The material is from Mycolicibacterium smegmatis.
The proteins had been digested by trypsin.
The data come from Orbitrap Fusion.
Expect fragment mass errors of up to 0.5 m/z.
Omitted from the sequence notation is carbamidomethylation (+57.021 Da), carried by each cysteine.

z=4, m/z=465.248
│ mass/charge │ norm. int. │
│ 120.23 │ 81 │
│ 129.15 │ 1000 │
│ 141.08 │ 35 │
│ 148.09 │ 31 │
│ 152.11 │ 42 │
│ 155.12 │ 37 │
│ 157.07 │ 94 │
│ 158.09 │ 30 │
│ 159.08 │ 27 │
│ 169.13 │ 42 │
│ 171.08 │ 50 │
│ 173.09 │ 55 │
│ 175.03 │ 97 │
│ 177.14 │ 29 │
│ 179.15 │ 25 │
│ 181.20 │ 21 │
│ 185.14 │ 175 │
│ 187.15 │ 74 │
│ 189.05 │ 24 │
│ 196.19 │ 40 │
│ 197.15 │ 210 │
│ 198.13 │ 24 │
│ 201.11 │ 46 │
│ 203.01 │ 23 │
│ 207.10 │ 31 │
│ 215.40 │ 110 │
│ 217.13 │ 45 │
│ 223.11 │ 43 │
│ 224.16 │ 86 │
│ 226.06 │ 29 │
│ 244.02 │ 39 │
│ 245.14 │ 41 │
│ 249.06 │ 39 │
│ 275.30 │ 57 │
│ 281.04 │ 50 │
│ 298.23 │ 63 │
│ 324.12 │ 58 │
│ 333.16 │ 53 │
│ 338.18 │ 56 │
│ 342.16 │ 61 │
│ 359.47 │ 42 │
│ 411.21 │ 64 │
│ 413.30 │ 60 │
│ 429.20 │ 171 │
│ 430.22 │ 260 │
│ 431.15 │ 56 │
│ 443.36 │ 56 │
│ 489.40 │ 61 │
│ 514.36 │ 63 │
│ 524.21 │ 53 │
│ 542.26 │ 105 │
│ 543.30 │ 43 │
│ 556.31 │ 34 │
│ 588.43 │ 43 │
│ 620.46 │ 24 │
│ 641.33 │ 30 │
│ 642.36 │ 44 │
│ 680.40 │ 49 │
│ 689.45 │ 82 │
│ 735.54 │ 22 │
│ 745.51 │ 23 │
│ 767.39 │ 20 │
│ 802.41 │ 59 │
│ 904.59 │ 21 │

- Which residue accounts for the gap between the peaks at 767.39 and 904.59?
  Observed 137.20, residue mass 137.06, matched to histidine (H).

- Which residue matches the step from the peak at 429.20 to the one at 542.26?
  The residue matching the gap of 113.06 is leucine or isoleucine (L/I), residue mass 113.08.

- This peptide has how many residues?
  17 residues long.

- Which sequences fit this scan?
  GFHSLVIAEHSHIPASR
Certainty: firm

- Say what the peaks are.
  175.03 is y1 +R, 333.16 is y3 +AS, 430.22 is y4 +P, 680.40 is y6 +HI, 767.39 is y7 +S, 904.59 is y8 +H, 342.16 is b3 +GFH, 429.20 is b4 +S, 542.26 is b5 +L, 641.33 is b6 +V, 157.07 is y1-H2O, 245.14 is y2-NH3, 324.12 is b3-H2O, 411.21 is b4-H2O, 524.21 is b5-H2O, 177.14 is a2, 215.40 is b4²⁺ or y4²⁺, 120.23 is F immonium, 431.15 is y4 M+1